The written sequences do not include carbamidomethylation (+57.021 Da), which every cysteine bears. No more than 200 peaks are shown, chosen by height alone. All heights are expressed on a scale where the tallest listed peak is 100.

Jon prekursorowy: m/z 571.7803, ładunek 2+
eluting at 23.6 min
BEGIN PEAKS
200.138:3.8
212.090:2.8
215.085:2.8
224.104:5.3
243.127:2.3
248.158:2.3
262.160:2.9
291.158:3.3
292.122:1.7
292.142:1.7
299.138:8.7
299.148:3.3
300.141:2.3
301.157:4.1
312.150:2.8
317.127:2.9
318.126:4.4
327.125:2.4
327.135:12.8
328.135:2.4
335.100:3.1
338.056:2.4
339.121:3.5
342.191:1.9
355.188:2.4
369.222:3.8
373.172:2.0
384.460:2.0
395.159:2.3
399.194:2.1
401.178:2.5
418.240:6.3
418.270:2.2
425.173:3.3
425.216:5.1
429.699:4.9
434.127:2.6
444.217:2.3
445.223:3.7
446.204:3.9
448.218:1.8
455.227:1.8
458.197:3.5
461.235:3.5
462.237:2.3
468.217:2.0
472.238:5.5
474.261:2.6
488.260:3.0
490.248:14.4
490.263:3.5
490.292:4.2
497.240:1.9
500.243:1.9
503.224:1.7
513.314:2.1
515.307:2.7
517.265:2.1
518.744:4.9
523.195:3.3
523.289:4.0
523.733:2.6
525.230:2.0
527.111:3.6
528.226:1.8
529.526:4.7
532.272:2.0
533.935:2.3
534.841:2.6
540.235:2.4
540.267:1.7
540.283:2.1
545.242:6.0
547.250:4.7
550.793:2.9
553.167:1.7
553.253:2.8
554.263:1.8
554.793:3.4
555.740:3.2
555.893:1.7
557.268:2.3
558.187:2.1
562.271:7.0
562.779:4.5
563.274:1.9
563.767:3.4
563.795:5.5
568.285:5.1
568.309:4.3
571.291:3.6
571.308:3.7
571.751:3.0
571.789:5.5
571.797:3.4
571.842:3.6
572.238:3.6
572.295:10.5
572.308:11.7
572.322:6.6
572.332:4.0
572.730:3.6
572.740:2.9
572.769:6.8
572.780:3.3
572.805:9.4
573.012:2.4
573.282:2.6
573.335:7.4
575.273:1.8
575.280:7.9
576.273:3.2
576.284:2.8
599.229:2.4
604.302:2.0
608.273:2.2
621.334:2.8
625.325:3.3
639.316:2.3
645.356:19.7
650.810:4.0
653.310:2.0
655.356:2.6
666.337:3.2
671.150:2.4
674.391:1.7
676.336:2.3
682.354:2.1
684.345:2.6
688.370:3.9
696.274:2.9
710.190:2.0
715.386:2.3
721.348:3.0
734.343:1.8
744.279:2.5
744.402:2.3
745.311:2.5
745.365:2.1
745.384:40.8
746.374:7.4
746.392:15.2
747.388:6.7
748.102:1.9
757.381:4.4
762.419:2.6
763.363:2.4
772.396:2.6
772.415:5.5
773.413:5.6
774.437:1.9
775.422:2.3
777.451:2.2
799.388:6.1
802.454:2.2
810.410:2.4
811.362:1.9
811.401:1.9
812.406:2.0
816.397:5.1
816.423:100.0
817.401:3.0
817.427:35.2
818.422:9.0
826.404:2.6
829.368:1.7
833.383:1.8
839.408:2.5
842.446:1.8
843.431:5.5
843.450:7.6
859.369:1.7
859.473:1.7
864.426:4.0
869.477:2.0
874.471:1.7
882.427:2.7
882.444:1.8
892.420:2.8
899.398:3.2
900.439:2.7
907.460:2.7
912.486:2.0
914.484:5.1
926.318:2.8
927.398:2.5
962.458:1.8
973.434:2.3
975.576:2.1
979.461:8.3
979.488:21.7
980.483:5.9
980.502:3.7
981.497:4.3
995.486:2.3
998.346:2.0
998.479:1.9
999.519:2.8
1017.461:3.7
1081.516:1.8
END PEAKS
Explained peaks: 461.24 (y4), 575.28 (y5 +N), 688.37 (y6 +I), 745.38 (y7 +G), 816.42 (y8 +A), 979.49 (y9 +Y), 490.25 (y9²⁺), 327.14 (b2 +YY), 200.14 (y2-H2O), 557.27 (y5-H2O), 962.46 (y9-NH3), 299.14 (a2), 300.14 (a2 isotope), 328.14 (b2 isotope), 462.24 (y4 isotope), 576.28 (y5 isotope), 746.39 (y7 isotope), 817.43 (y8 isotope), 980.48 (y9 isotope)
Ranking:
1) YYAGINNEAK	99%
Modifications: none
Calculated mass: 1141.5404 Da
Intensity explained: 32%
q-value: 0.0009
Order not shown by the fragments: N7-K10

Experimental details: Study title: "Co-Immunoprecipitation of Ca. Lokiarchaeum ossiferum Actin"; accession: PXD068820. Sample species: Candidatus Lokiarchaeum ossiferum. Mild formaldehyde crosslinking, detergent lysis, anti-Lokiactin or IgG magnetic-bead IP; on-bead LysC/trypsin digestion, C18 StageTips; nanoLC (Aurora C18, 60 min gradient) on timsTOF HT in DDA-PASEF mode; FragPipe label-free quantification. The sample: material: formaldehyde-crosslinked cell lysate; treatment: IgG beads (control); extract: immunoprecipitation, on-bead digest. Protease for the digest: trypsin. The spectra were recorded on timsTOF HT.